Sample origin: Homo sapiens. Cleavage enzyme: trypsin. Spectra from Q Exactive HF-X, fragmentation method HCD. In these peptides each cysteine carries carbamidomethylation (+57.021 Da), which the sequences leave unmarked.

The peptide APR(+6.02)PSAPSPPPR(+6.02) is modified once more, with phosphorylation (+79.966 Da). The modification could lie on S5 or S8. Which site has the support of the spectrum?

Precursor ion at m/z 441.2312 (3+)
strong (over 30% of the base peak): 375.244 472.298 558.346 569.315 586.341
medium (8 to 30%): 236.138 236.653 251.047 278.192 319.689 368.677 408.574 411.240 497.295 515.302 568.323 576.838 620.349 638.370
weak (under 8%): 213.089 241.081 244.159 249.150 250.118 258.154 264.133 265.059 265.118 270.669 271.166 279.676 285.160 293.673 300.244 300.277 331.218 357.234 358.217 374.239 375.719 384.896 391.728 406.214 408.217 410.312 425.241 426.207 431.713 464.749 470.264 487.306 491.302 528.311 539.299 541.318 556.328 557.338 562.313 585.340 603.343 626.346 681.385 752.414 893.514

The position is S8, as in APR(+6.02)PSAPS(+79.97)PPPR(+6.02). The signal assigned to y6^2 at 368.677, b5 at 515.302 and b6 at 586.341 is compatible with S8 and not with S5.

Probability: 99%
Explained peaks:
236.653 y4^2
249.150 b5-H2O^2
258.154 b5^2
265.059 int. PS(+79.97)
271.166 y5-H3PO4^2
278.192 y2
285.160 b6-NH3^2
293.673 b6^2
319.689 y6-H3PO4^2
331.218 b3
357.234 y3-H2O
358.217 y3-NH3
368.677 y6^2
375.244 y3
408.574 precursor-H3PO4^3
411.240 b4-NH3
425.241 b9-H3PO4^2
472.298 y4
487.306 a5
497.295 b5-H2O
515.302 b5
528.311 y10-H3PO4^2
541.318 y5-H3PO4
558.346 a6
569.315 b6-NH3
576.838 y11-H3PO4^2
586.341 b6
638.370 y6-H3PO4
752.414 b8-H3PO4